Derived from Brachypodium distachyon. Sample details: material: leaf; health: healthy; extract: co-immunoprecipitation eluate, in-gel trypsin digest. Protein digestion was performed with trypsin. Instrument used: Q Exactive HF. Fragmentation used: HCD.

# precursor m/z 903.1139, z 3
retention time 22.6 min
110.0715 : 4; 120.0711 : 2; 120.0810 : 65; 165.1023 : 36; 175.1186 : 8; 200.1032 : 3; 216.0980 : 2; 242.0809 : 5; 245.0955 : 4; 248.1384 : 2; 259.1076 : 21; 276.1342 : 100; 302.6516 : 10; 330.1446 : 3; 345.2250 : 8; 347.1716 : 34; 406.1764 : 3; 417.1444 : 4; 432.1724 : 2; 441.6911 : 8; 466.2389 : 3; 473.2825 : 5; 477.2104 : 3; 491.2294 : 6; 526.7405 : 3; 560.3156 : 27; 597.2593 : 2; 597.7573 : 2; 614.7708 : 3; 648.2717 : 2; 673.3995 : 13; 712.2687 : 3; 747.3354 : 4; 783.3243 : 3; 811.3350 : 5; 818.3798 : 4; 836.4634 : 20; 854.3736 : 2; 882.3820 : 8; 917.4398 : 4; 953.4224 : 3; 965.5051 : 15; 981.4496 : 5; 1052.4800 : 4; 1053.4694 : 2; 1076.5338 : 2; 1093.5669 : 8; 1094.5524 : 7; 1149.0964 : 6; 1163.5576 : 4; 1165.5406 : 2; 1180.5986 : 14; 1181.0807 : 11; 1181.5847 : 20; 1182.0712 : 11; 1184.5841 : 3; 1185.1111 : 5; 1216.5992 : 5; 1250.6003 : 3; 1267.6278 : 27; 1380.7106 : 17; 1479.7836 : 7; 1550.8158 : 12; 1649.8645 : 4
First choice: FQAPM(+15.99)GDGTHVAVLSSQEYISQGLR
Estimated probability: 0.99
Mods: oxidation on M5; Explained intensity: 73%; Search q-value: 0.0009; Neutral mass: 2706.320 Da; Residues the ladder does not order: F1-Q2, P4-V11, G23-L24
Fragment assignments: 110.0715 imm. H, 120.0810 imm. F, 175.1186 y1, 200.1032 QA internal, 216.0980 SQ internal, 245.0955 PM(+15.99) internal, 248.1384 a2, 259.1076 b2-NH3, 276.1342 b2, 330.1446 b3-NH3, 345.2250 y3, 347.1716 b3, 417.1444 PM(+15.99)GD internal, 432.1724 SSQE internal, 473.2825 y4, 560.3156 y5, 614.7708 b12^2, 673.3995 y6, 836.4634 y7, 965.5051 y8, 1076.5338 y9-NH3, 1093.5669 y9, 1180.5986 y10, 1181.0807 y22^2, 1181.5847 y22^2+i, 1216.5992 y23^2, 1250.6003 y11-NH3, 1267.6278 y11, 1380.7106 y12, 1479.7836 y13, 1550.8158 y14